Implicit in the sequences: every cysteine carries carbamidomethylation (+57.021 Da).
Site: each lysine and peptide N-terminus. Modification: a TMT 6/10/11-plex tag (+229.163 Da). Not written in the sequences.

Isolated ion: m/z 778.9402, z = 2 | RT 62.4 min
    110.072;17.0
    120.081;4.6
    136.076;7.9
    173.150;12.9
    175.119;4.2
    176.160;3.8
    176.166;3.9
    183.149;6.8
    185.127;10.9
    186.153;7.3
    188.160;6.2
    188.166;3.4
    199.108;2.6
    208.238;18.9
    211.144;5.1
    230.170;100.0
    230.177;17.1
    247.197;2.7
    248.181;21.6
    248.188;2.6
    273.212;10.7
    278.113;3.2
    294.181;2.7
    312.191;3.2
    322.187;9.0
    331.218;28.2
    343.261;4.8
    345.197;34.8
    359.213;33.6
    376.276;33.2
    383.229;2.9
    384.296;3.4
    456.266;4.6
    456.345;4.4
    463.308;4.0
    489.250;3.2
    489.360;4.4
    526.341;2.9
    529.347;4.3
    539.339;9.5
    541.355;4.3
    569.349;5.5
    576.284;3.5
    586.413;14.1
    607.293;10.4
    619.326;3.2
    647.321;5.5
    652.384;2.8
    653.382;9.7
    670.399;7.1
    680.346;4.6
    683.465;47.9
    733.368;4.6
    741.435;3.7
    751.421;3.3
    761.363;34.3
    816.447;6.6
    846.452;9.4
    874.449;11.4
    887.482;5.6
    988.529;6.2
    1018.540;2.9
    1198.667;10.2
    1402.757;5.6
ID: EPLTAYNYK
Confidence in the match: 0.99
Monoisotopic mass: 1555.8652 Da; Explained intensity: 42%; Taxon: Homo sapiens; Order not shown by the fragments: none
Interpreted peaks:
m/z 230.170: tag ion
m/z 359.213: b1
m/z 376.276: y1
m/z 331.218: a1
m/z 1198.667: y8
m/z 653.382: y3
m/z 539.339: y2
m/z 136.076: immonium Y
m/z 670.399: b4
m/z 816.447: y4
m/z 988.529: y6
m/z 887.482: y5
m/z 569.349: b3
m/z 456.266: b2
m/z 541.355: a3
m/z 741.435: b5
m/z 312.191: int(PLT)
m/z 383.229: int(PLTA)
m/z 1018.540: b7
m/z 652.384: b4-H2O
m/z 294.181: int(PLT-H2O)

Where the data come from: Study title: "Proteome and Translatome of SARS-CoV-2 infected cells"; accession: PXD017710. Source organism: Homo sapiens. Experimental condition: run type: fraction series; material: cells; fraction: 4. Protease for the digest: trypsin. The instrument was Q Exactive HF, and the fragmentation method was HCD.